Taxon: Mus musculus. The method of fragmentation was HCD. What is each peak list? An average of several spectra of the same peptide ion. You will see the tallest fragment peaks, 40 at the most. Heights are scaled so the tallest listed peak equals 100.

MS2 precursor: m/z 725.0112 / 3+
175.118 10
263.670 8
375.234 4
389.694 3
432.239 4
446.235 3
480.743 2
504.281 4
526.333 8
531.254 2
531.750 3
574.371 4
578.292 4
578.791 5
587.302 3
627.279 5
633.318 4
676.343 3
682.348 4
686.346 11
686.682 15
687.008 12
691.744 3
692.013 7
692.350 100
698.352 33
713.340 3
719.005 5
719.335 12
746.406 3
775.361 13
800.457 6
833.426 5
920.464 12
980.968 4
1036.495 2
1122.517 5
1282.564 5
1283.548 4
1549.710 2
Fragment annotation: {"175.118": "y1", "263.670": "b3-H3PO4^2", "375.234": "y3", "389.694": "b5^2", "446.235": "b6^2", "504.281": "y4", "526.333": "b3-H3PO4", "578.292": "b9-H3PO4^2", "627.279": "b9^2", "633.318": "y5", "692.350": "parent-H3PO4^3", "719.005": "parent-H2O^3", "719.335": "parent-NH3^3", "746.406": "y6", "775.361": "y14^2", "833.426": "y7", "920.464": "y8", "1122.517": "y10", "1282.564": "y11", "1283.548": "y11+i", "1549.710": "y14"}
Proposed peptide: (+144.10)-RRS(+79.97)PGLC(+57.02)SDSSLEESLR
Conf.: 99%
PTMs: an iTRAQ 4-plex tag on the N-terminus, phosphorylation on S3 and carbamidomethylation on C7
Molecular formula: C81[13C]3H146N28[15N]O34PS
Protein match: Zinc finger protein 318 (Znf318, Q99PP2)
Species: Mus musculus
Order taken from the database: R1-S3, P4-G5, S8-D9, S15-L16